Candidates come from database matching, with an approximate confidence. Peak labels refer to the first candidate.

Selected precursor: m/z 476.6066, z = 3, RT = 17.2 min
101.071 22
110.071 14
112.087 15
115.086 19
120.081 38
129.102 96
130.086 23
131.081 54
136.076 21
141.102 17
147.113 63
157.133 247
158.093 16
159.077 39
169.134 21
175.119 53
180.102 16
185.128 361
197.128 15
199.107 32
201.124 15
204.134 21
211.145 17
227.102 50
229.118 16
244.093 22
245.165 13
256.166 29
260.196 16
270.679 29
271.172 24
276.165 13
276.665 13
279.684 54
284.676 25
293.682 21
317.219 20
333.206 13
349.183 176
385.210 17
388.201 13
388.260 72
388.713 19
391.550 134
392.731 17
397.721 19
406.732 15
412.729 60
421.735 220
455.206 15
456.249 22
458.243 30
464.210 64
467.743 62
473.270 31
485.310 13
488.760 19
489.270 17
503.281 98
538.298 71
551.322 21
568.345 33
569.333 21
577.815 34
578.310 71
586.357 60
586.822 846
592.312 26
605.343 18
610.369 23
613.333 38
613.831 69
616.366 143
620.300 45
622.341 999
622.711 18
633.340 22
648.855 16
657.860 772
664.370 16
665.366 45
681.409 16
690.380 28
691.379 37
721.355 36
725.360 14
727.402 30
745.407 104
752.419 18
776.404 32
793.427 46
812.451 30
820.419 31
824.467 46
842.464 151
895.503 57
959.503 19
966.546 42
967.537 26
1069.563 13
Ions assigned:
- y1 +K, 147.113
- y2 +L, 260.196
- y3 +G, 317.219
- y4 +A, 388.260
- y5 +D, 503.281
- y6 +I, 616.366
- y7 +E, 745.407
- y8 +P, 842.464
- y8++, 421.735
- b2++ +KK, 129.102
- b4 +DL, 485.310
- b5 +T, 586.357
- b5++, 293.682
- b7 +PE, 812.451
- b7++, 406.732
- y1-NH3, 130.086
- y7-H2O, 727.402
- y8-H2O++, 412.729
- b5-H2O, 568.345
- b5-NH3, 569.333
- b5-H2O++, 284.676
- b6-H2O++, 333.206
- b7-H2O++, 397.721
- int(DAG), 244.093
Best match: KKDLTPEIDAGLK (0.90)
Modified residues: none | Theoretical neutral mass: 1426.8031 Da | Error: -3.6 ppm | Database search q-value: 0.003 | Species: Akkermansia muciniphila | Residues the ladder does not order: D3-L4

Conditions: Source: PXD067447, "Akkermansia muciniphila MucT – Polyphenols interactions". The sample analysed here came from Akkermansia muciniphila ATCC BAA-835. Conditions of this sample: strain: MucT (ATCC BAA-835); material: cells; medium: basal medium; treatment: vehicle control; time: 12 h. The enzyme used for digestion was trypsin. The spectra come from Orbitrap Exploris 480, and fragmentation was by HCD.